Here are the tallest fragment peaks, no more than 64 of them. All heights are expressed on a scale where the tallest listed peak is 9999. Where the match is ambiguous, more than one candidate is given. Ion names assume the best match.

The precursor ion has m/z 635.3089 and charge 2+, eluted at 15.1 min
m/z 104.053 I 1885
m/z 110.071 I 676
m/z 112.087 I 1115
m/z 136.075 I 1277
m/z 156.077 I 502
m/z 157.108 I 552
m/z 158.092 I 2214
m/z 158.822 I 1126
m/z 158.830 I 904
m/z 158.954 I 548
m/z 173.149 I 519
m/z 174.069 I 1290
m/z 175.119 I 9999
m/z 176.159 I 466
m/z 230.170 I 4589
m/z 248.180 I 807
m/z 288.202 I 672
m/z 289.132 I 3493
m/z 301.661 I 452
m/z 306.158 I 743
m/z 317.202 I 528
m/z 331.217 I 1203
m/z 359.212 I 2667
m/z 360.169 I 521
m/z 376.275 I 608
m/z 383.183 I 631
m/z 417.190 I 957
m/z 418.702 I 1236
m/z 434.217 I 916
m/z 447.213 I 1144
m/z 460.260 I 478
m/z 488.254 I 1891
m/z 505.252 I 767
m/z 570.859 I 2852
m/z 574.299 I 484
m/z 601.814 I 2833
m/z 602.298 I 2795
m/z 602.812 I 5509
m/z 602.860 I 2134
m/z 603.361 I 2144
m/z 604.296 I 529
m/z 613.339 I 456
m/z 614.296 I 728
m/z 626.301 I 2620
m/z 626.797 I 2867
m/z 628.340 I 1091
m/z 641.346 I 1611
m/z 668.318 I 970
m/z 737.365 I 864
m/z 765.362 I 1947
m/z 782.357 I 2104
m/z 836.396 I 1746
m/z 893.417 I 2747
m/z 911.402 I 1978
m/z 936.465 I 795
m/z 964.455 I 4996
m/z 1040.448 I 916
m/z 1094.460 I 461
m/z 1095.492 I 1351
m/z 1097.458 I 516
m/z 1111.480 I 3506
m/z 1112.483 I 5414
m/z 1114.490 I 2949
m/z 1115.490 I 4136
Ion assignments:
mz,ion
175.119,y1
306.158,y2
434.217,y4
505.252,y5
668.318,y6
782.357,y7
911.402,y8
359.212,b1
488.254,b2
602.298,b3
765.362,b4
836.396,b5
893.417,b6
964.455,b7
1095.492,b8
157.108,y1-H2O
158.092,y1-NH3
289.132,y2-NH3
360.169,y3-NH3
417.190,y4-NH3
331.217,a1
460.260,a2
574.299,a3
737.365,a4
936.465,a7
626.301,parent-H2O^2+
626.797,parent-NH3^2+
104.053,imm M
112.087,imm R-NH3
136.075,imm Y
230.170,whole tag
Peptide call: (+229.16)-EENYAGAMR
Chance of being right: 99%
Alternatives: none in contention
Modifications: a TMT 6/10/11-plex tag on the N-terminus
Formula: C50[13C]4H85N14[15N]O18S
Mass error: +0.8 ppm
Bond coverage: 8 of 8
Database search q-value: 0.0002
Precursor neutral mass: 1268.603 Da
Residues the ladder does not order: none

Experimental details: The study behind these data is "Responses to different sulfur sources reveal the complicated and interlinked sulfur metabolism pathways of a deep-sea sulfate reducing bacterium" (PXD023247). The sample comes from Oceanidesulfovibrio marinus. Recorded for this sample: run type: fraction series; strain: CS1; material: cells. Peptides were produced with trypsin as the protease. Fragmentation: HCD; instrument: Q Exactive Plus.